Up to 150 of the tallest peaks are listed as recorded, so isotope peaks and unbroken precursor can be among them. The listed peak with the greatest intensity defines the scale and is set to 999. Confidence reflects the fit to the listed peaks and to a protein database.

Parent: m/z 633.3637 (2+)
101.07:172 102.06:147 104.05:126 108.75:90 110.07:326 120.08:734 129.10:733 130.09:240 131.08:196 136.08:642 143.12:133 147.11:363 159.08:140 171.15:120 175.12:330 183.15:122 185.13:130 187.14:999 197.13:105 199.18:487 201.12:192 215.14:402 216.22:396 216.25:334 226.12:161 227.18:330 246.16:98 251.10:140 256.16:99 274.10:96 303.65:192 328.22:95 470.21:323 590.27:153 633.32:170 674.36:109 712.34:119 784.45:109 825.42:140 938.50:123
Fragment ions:
102.06,immonium E
129.10,y1-18
130.09,y1-17
136.08,immonium Y
147.11,y1
187.14,a2
197.13,b2-18
215.14,b2
328.22,b3
470.21,y3
712.34,y5
825.42,y6
938.50,y7
Best match: TILLLLEYC[Carbamidomethyl]K
Confidence in the match: 99%
Next best: nothing close
Modifications: carbamidomethylation on C9
Monoisotopic mass: 1264.7101 Da
Matched intensity: 44%
Bond coverage: 6 of 9
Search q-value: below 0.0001
Protein: Bacitracin synthetase (bacD, Q8DTJ8)
Stretches of unproven order: T1-I2, L6-E7, Y8-C9

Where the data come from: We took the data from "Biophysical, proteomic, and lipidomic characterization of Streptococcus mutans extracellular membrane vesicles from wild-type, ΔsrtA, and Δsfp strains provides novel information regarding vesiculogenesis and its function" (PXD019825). Sample from Streptococcus mutans serotype C. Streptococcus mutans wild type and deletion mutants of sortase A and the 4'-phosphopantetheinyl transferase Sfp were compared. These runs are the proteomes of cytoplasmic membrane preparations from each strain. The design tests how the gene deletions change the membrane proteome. Experimental condition: material: cytoplasmic membrane; medium: Terleckyj defined medium; genotype: srtA deletion. Digested with trypsin. The experiment used Q Exactive HF as its mass spectrometer.